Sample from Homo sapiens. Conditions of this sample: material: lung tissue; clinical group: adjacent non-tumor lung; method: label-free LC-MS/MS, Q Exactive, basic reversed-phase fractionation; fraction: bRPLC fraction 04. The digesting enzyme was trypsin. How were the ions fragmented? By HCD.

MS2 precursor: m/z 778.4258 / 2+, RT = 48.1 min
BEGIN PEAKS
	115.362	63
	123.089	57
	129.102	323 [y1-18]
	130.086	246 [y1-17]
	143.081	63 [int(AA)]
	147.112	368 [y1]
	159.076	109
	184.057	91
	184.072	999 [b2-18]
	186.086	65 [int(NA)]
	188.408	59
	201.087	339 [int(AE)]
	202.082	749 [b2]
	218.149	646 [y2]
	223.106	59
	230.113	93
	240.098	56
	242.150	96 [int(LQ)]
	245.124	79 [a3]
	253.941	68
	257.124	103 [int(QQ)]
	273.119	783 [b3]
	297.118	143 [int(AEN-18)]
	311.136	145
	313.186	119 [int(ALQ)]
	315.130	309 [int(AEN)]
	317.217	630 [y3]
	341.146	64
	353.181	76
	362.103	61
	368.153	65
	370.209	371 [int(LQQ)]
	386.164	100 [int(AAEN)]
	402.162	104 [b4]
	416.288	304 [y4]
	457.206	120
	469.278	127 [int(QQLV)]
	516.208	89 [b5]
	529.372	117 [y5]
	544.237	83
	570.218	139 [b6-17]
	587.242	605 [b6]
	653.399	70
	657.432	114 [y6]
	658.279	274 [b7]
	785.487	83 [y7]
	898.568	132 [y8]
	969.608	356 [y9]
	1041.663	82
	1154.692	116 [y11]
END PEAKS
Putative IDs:
- [+43.0058]-SAAENAALQQLVVAK [secure]
Modifications: carbamylation on the N-terminus; Calculated mass: 1554.8366 Da; Protein: Pulmonary surfactant-associated protein D (SFTPD, P35247); Measured neutral mass: 1554.837 Da; Order not fixed by the main ion series: S1-A2